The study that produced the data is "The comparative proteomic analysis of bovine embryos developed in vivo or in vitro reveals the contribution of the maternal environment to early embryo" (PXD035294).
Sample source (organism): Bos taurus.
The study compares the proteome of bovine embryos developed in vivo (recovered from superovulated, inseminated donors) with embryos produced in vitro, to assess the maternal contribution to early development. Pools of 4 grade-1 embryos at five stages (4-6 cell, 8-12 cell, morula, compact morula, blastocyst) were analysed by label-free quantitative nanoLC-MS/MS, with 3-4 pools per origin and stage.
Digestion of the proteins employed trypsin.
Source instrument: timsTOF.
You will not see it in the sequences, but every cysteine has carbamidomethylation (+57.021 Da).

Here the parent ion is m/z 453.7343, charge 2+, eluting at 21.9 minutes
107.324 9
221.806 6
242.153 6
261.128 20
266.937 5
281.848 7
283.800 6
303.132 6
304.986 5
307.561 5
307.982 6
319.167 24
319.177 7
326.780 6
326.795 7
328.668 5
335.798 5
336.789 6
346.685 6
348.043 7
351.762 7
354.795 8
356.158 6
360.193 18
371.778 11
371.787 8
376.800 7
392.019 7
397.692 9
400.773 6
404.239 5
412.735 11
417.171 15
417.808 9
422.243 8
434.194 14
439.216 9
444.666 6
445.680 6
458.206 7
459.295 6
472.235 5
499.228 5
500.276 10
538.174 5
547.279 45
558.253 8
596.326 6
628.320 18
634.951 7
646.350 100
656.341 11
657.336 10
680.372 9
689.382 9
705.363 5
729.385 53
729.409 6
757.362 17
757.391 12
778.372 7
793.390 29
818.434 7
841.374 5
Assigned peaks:
319.177 → y3
434.194 → y4
547.279 → y5
646.350 → y6
793.390 → y7
261.128 → b2
360.193 → b3
417.171 → y4-NH3
729.385 → y7-CH4SO
657.336 → b6-H2O
Suggested sequence: IM(ox)VLDSGR
Match confidence: 0.90
PTMs: oxidation on M2; Molecular formula: C37H67N11O13S; Theoretical neutral mass: 905.4641 Da; Mass error: -11.0 ppm; Share of listed intensity explained: 43%; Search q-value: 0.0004; Neutral mass: 905.454 Da; Stretches of unproven order: S6-R8